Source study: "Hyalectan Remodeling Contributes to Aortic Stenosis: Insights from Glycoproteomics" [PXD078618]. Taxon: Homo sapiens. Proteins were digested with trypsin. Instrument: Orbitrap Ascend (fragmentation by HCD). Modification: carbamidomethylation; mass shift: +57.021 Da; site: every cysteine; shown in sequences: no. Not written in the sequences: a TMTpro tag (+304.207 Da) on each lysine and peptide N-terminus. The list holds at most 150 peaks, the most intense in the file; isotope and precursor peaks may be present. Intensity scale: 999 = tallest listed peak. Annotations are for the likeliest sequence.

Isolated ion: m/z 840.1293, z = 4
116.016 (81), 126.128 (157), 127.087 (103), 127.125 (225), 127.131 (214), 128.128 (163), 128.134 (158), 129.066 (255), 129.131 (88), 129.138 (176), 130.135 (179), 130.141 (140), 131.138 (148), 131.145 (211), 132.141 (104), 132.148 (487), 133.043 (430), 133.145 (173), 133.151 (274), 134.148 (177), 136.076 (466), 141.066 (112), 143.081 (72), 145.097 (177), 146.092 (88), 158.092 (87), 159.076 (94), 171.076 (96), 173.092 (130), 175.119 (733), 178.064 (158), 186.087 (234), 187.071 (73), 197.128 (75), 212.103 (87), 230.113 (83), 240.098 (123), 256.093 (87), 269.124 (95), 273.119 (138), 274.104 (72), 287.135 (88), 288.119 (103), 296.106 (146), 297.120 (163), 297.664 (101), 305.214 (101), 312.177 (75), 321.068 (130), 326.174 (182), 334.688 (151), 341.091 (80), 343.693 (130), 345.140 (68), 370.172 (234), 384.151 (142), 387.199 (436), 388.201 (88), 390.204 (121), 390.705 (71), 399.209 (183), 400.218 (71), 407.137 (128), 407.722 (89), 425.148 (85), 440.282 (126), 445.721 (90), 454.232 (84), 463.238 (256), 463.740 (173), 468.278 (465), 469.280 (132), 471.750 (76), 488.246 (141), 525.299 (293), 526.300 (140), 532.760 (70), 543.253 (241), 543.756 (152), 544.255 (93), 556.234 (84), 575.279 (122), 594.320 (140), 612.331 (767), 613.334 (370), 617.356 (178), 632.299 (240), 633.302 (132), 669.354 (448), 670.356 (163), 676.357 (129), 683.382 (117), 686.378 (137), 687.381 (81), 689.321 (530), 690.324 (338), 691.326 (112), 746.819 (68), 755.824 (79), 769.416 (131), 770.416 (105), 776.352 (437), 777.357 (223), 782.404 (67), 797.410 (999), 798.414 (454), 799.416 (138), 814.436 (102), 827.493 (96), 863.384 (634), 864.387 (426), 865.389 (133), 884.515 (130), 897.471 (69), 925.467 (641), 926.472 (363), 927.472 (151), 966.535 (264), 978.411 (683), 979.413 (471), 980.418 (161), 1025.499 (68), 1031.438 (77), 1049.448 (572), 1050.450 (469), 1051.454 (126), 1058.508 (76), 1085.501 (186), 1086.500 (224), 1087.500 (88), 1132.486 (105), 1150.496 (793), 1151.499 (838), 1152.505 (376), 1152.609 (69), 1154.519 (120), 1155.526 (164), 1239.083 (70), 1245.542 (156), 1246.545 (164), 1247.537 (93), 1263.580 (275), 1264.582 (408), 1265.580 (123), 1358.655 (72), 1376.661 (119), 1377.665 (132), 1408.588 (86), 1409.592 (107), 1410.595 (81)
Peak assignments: 126.128 (tag reporter); 127.125 (tag reporter); 127.131 (tag reporter); 128.128 (tag reporter); 128.134 (tag reporter); 129.131 (tag reporter); 129.138 (tag reporter); 130.135 (tag reporter); 130.141 (tag reporter); 131.138 (tag reporter); 131.145 (tag reporter); 132.141 (tag reporter); 132.148 (tag reporter); 133.043 (immonium C(cam)); 133.145 (tag reporter); 133.151 (tag reporter); 134.148 (tag reporter); 136.076 (immonium Y); 141.066 (internal GT-H2O); 145.097 (internal TA-CO); 158.092 (y1-NH3); 159.076 (internal GT); 173.092 (internal TA); 175.119 (y1); 186.087 (internal GQ); 187.071 (internal AD); 212.103 (internal TQ-H2O); 230.113 (internal TQ); 256.093 (internal DGT-H2O); 269.124 (internal GTQ-H2O); 273.119 (y2-NH3); 274.104 (internal DGT); 287.135 (internal GTQ); 288.119 (internal TAD); 305.214 (intact tag); 321.068 (internal CC); 345.140 (internal TADG); 370.172 (y3-NH3); 387.199 (y3); 388.201 (y3 isotope); 400.218 (internal GTQL); 407.137 (internal CYT-H2O); 425.148 (internal CYT); 440.282 (a1); 468.278 (b1); 469.280 (b1 isotope); 488.246 (y4); 525.299 (b2); 526.300 (b2 isotope); 575.279 (y5); 594.320 (b3-H2O); 612.331 (b3); 613.334 (b3 isotope); 632.299 (y6); 633.302 (y6 isotope); 669.354 (b4); 670.356 (b4 isotope); 689.321 (y7); 690.324 (y7 isotope); 691.326 (y7 2nd isotope); 769.416 (a5); 770.416 (a5 isotope); 776.352 (y8); 777.357 (y8 isotope); 797.410 (b5); 798.414 (b5 isotope); 799.416 (b5 2nd isotope); 863.384 (y9); 864.387 (y9 isotope); 865.389 (y9 2nd isotope); 897.471 (a6); 925.467 (b6); 926.472 (b6 isotope); 927.472 (b6 2nd isotope); 978.411 (y10); 979.413 (y10 isotope); 980.418 (y10 2nd isotope); 1031.438 (y11-H2O); 1049.448 (y11); 1050.450 (y11 isotope); 1051.454 (y11 2nd isotope); 1085.501 (b7); 1086.500 (b7 isotope); 1087.500 (b7 2nd isotope); 1132.486 (y12-H2O); 1150.496 (y12); 1151.499 (y12 isotope); 1152.505 (y12 2nd isotope); 1245.542 (b8); 1246.545 (y13-NH3); 1263.580 (y13); 1264.582 (y13 isotope); 1265.580 (y13 2nd isotope); 1358.655 (y14-H2O); 1376.661 (y14); 1377.665 (y14 isotope); 1408.588 (b9); 1409.592 (b9 isotope); 1410.595 (b9 2nd isotope)
Possible identities:
1) YGSGQQCCYTADGTQLLTADSSGGSTPDR 0.99
Precursor error: +1.0 ppm; Share of listed intensity explained: 80%; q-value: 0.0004; Protein match: Sushi domain-containing protein 2 (SUSD2, Q9UGT4); Protein's organism: Homo sapiens; Precursor neutral mass: 3356.488 Da